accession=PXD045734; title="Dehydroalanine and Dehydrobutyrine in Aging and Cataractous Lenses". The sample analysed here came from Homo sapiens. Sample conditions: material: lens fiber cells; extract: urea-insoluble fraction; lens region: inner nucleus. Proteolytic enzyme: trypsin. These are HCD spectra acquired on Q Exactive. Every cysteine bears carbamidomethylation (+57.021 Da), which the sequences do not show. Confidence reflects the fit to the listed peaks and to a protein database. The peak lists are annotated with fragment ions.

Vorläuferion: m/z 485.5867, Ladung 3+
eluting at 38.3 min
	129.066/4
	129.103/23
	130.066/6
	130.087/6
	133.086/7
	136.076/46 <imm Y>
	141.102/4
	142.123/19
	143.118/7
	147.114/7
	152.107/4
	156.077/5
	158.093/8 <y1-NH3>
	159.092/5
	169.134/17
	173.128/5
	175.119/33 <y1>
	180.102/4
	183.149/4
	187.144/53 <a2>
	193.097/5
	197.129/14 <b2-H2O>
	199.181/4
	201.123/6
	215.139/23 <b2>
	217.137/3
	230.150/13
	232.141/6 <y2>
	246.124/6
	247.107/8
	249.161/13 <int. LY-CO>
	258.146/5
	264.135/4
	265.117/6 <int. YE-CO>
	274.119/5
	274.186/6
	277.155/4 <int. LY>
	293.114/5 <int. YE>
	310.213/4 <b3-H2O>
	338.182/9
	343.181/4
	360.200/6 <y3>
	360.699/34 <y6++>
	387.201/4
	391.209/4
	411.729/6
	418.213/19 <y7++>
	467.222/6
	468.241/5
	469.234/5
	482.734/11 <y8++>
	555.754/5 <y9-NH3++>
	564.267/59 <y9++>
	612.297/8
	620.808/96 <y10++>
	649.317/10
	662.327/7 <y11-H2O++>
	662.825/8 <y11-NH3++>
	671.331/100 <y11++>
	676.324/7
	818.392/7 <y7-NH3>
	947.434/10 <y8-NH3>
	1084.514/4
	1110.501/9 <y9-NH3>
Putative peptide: ITLYEDRGFQGR
How sure: 99%
Formula: C64H99N19O20; Monoisotopic mass: 1453.7314 Da; Mass error: +4.7 ppm; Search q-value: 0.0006; Protein: Gamma-crystallin D (CRYGD, P07320); Precursor neutral mass: 1453.738 Da